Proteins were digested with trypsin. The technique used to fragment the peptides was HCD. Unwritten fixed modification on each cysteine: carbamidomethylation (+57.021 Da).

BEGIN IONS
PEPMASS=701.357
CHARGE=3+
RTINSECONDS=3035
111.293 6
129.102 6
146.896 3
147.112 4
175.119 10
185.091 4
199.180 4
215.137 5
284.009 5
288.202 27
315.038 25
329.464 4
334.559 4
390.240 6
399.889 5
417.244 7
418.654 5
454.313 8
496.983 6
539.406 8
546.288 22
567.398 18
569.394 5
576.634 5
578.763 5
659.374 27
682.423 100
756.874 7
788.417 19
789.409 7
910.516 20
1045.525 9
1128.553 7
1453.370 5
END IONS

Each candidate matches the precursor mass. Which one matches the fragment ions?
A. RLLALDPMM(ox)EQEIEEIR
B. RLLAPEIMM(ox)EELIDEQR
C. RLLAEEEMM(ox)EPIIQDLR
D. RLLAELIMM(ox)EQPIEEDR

Answer: A (RLLALDPMM(ox)EQEIEEIR). Per candidate, the matched b and y ions number 12 for A, 2 for B, 3 for C and 2 for D.

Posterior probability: 98%
Fragment annotation:
  175.119 y1
  288.202 y2
  390.240 b7²⁺
  417.244 y3
  454.313 b4
  539.406 a5
  546.288 y4
  567.398 b5
  659.374 y5
  682.423 b6
  788.417 y6
  910.516 b8
  1045.525 y8
  1128.553 y9-CH4SO